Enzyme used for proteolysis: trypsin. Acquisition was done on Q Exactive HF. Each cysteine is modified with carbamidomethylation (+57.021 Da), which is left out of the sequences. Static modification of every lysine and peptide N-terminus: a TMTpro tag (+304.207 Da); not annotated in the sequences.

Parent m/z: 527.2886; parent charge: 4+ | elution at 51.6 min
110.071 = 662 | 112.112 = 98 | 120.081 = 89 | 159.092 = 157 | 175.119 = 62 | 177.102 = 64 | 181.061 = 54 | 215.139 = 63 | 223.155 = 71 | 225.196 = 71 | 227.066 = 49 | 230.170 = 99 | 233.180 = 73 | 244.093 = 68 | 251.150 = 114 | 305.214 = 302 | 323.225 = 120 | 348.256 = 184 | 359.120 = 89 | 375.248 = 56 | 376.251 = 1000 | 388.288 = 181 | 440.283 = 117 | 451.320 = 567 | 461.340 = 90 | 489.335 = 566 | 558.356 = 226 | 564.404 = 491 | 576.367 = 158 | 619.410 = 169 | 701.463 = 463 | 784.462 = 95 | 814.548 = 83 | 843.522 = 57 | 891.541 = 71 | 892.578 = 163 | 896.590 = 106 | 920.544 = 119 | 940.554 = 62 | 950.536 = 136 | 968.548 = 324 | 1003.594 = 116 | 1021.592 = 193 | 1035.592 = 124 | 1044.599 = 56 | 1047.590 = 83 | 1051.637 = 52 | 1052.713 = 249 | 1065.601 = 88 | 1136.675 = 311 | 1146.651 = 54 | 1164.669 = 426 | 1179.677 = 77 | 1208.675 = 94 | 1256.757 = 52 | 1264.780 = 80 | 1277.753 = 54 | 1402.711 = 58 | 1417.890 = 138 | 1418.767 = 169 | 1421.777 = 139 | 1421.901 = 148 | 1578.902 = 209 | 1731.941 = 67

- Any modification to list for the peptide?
  Negative.

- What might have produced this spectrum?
  ALSQDDQDDIHLK
Confidence: secure, 99%

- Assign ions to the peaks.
  110.071 immonium H; 223.155 internal IH-28; 244.093 internal QD; 251.150 internal IH; 305.214 cleaved tag; 348.256 a1; 359.120 internal QDD; 376.251 b1; 451.320 y1; 461.340 a2; 489.335 b2; 558.356 b3-18; 564.404 y2; 576.367 b3; 701.463 y3; 814.548 y4; 1044.599 y6; 1402.711 y9

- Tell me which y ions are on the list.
  y1, y2, y3, y4, y6 and y9.